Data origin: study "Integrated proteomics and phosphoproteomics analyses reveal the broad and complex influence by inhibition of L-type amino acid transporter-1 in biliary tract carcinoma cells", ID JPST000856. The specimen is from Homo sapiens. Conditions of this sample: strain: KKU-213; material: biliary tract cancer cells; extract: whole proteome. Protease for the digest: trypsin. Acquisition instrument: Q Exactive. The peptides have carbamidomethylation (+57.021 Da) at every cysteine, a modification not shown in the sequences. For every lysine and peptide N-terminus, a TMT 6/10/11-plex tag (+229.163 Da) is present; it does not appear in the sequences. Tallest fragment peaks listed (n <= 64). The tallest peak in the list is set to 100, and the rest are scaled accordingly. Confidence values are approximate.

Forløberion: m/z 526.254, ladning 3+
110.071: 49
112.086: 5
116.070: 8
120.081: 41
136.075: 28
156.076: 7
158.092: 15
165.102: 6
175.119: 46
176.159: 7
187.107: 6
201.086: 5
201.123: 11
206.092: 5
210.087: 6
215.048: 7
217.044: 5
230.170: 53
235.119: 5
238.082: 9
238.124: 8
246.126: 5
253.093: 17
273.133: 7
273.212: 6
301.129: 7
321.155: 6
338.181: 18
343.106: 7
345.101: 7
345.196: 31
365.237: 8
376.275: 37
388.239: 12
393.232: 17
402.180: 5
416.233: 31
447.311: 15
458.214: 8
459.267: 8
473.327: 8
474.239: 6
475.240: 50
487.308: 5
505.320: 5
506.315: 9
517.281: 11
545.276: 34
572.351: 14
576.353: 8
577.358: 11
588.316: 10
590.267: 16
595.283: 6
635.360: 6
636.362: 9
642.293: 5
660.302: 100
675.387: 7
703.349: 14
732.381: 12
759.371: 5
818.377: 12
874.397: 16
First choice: DAEDVDLN[Deamidated]HYR, 0.99
Modifications: deamidation on N8; Calculated mass: 1575.7368 Da; Matched intensity: 63%; Backbone bonds with an ion: 10 of 10; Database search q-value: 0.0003; Source protein: Protein phosphatase 1 regulatory subunit 7 (PPP1R7, Q15435); Position in protein: 77-87; Species: Homo sapiens; Observed mass: 1575.740 Da; Residues the ladder does not order: none
Marked peaks:
175.119	y1
338.181	y2
475.240	y3
238.124	y3²⁺
590.267	y4
703.349	y5
818.377	y6
345.196	b1
416.233	b2
545.276	b3
660.302	b4
759.371	b5
874.397	b6
158.092	y1-NH3
321.155	y2-NH3
458.214	y3-NH3
642.293	b4-H2O
388.239	a2
517.281	a3
201.086	int AE
253.093	int N[Deamidated]H
273.133	int HY-CO
301.129	int HY
110.071	immonium H
112.086	immonium R-NH3
136.075	immonium Y
230.170	intact tag